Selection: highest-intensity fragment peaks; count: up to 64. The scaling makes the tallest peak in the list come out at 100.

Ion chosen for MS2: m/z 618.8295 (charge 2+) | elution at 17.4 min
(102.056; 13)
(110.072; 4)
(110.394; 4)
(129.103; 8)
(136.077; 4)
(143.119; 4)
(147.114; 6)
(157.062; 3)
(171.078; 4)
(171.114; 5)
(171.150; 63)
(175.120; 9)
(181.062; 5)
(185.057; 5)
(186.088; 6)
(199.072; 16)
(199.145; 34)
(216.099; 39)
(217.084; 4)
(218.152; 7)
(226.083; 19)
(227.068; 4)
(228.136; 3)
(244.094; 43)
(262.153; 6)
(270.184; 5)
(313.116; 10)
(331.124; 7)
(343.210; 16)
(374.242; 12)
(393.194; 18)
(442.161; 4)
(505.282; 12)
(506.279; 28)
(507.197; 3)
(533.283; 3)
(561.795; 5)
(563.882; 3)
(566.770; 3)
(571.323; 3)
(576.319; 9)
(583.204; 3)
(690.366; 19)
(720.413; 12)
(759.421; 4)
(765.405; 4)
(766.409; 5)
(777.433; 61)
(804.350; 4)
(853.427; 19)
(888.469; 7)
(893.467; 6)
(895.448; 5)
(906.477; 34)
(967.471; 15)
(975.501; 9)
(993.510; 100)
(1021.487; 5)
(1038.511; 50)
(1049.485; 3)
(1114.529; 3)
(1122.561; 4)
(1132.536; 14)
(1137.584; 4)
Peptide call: VVANYNAMGVAK (prob. 0.99)
Monoisotopic mass: 1235.6332 Da
Precursor error: +9.1 ppm
Precursor neutral mass: 1235.644 Da
Residues whose order the peaks leave open: G9-V10
Marked peaks: a_2 (171.15), y_10 (1038.51), b_2 (199.15), y_7 (690.37), y_8 (853.43), y_9 (967.47), y_4 (374.24), y_5 (505.28), y_6 (576.32), y_1-H2O (129.10), y_2 (218.15), y_1 (147.11), y_10-NH3 (1021.49), b_3 (270.18), immonium Y (136.08), y_11 (1137.58), internal-GVA (228.14)
Apparently also in the isolation window: NESEGTIIMSR, 2+, precursor 618.80. Ions: y_1 (175.12), b_2 (244.09), y_2 (262.15), b_3 (331.12), y_3 (393.19), y_4 (506.28), y_6 (720.41), y_7 (777.43), y_8 (906.48), y_9 (993.51)

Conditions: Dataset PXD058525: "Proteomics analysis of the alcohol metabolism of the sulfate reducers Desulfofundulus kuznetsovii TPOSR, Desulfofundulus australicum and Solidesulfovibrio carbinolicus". The sample: material: cells; genotype: wild type; treatment: electron donor: ethanol; dose: 20 mM; medium: sulfate basal medium with cobalt and vitamin B12; time: mid-exponential phase. Protease: trypsin. The instrument was Orbitrap Exploris 480, and the fragmentation method was HCD.